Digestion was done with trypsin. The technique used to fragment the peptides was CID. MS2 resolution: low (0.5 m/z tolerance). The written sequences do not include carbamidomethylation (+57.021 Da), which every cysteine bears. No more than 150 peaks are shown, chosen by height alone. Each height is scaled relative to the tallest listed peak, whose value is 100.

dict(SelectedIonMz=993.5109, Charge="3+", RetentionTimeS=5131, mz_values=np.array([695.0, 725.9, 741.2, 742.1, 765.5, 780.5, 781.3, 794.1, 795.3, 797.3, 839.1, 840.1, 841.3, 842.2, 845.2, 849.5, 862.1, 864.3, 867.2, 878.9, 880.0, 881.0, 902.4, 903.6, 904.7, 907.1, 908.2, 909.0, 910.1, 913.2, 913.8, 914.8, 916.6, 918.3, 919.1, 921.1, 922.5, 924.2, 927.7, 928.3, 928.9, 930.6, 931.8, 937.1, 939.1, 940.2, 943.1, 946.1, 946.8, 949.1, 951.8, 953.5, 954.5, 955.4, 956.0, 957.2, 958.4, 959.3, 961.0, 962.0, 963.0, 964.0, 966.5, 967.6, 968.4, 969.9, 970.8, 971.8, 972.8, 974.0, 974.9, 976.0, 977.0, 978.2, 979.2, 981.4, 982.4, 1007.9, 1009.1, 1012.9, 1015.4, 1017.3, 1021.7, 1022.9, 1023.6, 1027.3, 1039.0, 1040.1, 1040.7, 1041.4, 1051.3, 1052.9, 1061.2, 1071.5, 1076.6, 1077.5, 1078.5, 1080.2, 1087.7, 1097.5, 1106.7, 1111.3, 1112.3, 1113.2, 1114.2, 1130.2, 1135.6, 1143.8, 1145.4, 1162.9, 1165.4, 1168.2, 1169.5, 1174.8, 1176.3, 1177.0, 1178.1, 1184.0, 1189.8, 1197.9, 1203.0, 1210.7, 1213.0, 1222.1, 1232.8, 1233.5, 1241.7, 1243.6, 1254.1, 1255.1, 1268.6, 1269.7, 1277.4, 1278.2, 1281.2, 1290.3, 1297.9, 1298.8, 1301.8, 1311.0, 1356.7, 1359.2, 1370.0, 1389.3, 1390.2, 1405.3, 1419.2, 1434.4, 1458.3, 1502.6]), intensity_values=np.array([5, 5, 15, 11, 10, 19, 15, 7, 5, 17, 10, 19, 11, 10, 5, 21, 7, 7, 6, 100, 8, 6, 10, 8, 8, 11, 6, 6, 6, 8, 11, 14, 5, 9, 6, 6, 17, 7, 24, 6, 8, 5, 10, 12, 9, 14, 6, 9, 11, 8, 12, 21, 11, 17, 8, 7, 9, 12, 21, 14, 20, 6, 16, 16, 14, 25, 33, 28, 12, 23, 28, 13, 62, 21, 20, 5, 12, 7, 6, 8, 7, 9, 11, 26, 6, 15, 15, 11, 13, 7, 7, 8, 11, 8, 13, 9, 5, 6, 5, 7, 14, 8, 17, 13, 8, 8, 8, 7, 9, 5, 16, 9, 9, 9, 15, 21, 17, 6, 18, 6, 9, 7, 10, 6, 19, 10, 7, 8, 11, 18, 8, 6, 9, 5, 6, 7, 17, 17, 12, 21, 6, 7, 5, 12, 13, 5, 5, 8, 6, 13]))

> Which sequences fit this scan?
1. LSALEIEAVLLEHPSVSECCVLGLPDK [99%]

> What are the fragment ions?
* 849.5 = y_15(2+)
* 970.8 = y_17(2+)
* 1076.6 = y_19(2+)
* 1112.3 = y_20(2+)
* 1297.9 = y_23(2+)

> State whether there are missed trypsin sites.
Zero missed sites.

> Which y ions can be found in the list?
y15, y17, y19, y20 and y23.

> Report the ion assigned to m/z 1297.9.
What appears at m/z 1297.9 is y_23(2+), namely the last 23 residues (EIEAVLLEHPSVSECCVLGLPDK), charge 2+.